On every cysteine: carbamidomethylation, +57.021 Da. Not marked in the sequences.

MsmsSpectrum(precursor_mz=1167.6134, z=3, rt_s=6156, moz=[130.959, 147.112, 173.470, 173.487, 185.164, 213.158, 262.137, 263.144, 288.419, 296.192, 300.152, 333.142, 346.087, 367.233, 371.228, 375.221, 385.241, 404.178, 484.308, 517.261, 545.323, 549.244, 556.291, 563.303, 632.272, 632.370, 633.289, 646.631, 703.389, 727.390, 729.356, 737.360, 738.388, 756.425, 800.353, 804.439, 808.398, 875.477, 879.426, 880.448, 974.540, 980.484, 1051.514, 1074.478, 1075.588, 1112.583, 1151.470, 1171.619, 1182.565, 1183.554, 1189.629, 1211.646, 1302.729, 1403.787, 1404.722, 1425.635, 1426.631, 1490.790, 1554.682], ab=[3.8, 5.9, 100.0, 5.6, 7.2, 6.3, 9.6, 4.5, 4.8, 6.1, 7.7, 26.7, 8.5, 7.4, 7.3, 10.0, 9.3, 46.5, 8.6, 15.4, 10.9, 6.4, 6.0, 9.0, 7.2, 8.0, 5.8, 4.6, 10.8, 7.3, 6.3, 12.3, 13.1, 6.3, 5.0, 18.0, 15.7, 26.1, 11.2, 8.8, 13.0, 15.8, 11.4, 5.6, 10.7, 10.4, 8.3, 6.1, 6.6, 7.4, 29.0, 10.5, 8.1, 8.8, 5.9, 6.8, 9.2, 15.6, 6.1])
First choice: VITAVGNTIQDVIEVDDDLSTLNTVATASGLIDK
Estimated confidence: 0.99
Calculated mass: 3499.8145 Da
Mass error: +1.1 ppm
Share of listed intensity explained: 36%
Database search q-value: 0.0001
Order not fixed by the main ion series: V1-I2, T3-A4, G6-T8, I9-D11, I13-L19, S20-L22, A28-S29, G30-L31
Ions assigned: 147.112 is y1, 262.137 is y2, 375.221 is y3, 545.323 is y5, 703.389 is y7, 804.439 is y8, 875.477 is y9, 974.540 is y10, 1075.588 is y11, 1189.629 is y12, 1490.790 is y15, 213.158 is b2, 385.241 is b4, 484.308 is b5, 756.425 is b8, 1112.583 is b11, 1211.646 is b12, 1171.619 is y12-18, 296.192 is b3-18, 367.233 is b4-18, 185.164 is a2, 346.087 is int. DDD, 371.228 is int. SGLI

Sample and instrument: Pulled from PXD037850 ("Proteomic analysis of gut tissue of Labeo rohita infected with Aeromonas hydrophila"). Organism of origin: Labeo rohita. Recorded for this sample: material: intestine tissue; treatment: vehicle (PBS injection); time: 48 hours post infection. Cleaved with trypsin. Acquisition: HCD on Orbitrap Fusion.